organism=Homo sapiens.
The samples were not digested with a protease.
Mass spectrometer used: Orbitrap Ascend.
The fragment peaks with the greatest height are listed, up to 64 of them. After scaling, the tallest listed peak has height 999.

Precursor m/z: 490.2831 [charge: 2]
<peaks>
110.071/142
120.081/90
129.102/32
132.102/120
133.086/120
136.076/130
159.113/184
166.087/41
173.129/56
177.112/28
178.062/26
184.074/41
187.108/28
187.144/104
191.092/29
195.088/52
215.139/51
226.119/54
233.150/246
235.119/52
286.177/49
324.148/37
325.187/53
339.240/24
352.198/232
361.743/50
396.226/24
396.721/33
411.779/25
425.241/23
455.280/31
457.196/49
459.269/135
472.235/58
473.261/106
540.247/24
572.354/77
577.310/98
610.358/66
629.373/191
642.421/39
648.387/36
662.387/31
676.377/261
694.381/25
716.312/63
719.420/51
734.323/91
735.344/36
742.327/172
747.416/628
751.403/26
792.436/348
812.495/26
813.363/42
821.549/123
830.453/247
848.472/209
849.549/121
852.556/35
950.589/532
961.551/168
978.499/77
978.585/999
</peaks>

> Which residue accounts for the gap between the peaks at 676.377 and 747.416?
The spacing of 71.039 matches alanine (A), whose residue mass is 71.037.

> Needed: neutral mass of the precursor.
By the relation M = (m/z − 1.00728) × 2, M is 978.552 Da.

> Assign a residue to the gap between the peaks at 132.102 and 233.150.
Spacing 101.048 -> threonine (T), residue mass 101.048.

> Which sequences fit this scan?
TLHPQVATI, probability 0.99

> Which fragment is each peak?
747.42: b(7)
676.38: b(6)
830.45: b(8)-H2O
233.15: y(2)
352.20: b(3)
110.07: immonium H
132.10: y(1)
187.14: a(2)
577.31: b(5)
610.36: y(6)-H2O
325.19: int(PQV)
719.42: a(7)
215.14: b(2)
286.18: y(3)-H2O
648.39: a(6)
396.23: int(PQVA)

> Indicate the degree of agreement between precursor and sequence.
Calc. m/z 490.2822, error +1.9 ppm.

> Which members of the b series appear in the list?
b2, b3, b5, b6 and b7.

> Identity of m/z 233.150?
It is y(2) at m/z 233.150: the last 2 residues (TI), charge 1+.